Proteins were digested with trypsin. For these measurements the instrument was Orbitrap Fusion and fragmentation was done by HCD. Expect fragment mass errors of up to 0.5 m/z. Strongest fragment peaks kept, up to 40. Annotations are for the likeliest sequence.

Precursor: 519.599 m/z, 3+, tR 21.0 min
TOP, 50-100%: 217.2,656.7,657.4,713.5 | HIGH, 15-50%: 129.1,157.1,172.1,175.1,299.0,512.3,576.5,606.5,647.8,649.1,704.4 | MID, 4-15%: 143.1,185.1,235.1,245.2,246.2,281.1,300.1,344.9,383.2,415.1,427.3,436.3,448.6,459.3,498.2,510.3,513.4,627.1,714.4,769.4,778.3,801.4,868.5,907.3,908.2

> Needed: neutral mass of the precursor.
Take the m/z, subtract 1.00728, multiply what remains by 3, and you get 1555.775 Da.

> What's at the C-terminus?
Arginine, symbol R.

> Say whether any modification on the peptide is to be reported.
No, none to report.

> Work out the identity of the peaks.
656.7 -> y11++ or b11++, 713.5 -> y12++, 217.2 -> a2, 704.4 -> y12-H2O++, 175.1 -> y1, 157.1 -> y1-H2O, 512.3 -> y4, 606.5 -> y10++, 627.1 -> y5, 383.2 -> y3, 246.2 -> y2, 245.2 -> b2, 459.3 -> b4

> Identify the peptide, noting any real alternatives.
1. MLTIRVTDDEHAR, probability 99%